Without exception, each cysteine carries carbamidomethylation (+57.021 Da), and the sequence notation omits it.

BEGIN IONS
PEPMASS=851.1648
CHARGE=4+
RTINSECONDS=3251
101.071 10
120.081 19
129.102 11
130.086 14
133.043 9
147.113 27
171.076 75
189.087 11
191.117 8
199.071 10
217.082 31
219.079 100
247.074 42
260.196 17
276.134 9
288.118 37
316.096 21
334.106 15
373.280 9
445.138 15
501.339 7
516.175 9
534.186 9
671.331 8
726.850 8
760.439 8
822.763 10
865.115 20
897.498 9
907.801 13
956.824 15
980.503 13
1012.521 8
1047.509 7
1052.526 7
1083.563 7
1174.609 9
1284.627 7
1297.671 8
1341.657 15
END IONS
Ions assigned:
  147.11 y1+
  260.20 y2+
  373.28 y3+
  501.34 y4+
  760.44 y6+
  897.50 y7+
  1012.52 y8+
  1083.56 y9+
  1284.63 y11+
  1341.66 y12+
  671.33 y12++
  865.12 y24+++
  907.80 y25+++
  956.82 y26+++
  980.50 y27+++
  1052.53 y29+++
  247.07 b2+
  334.11 b3+
  534.19 b5+
  129.10 y1-H2O+
  130.09 y1-NH3+
  726.85 y13-NH3++
  316.10 b3-H2O+
  445.14 b4-H2O+
  516.18 b5-H2O+
  219.08 a2+
  189.09 int. SE-CO
  199.07 int. SE-H2O
  217.08 int. SE
  276.13 int. FQ
  288.12 int. SEA
  101.07 imm(Q)
  120.08 imm(F)
  133.04 imm(C(cam))
Candidates:
* DMSEAFQGAGIRPSLLCVQGNSADHCVQLIK (confident)
Elemental formula: C143H233N43O47S3
Monoisotopic mass: 3400.6326 Da
Explained intensity: 83%
Taxon: Mus musculus
Order not shown by the fragments: D1-M2, G8-Q19, N21-S22, C26-V27

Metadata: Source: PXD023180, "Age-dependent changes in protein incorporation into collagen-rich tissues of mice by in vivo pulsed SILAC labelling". Source organism: Mus musculus. Conditions of this sample: treatment: pulsed SILAC heavy lysine diet. Digestion enzyme: trypsin. Fragmentation was carried out by HCD.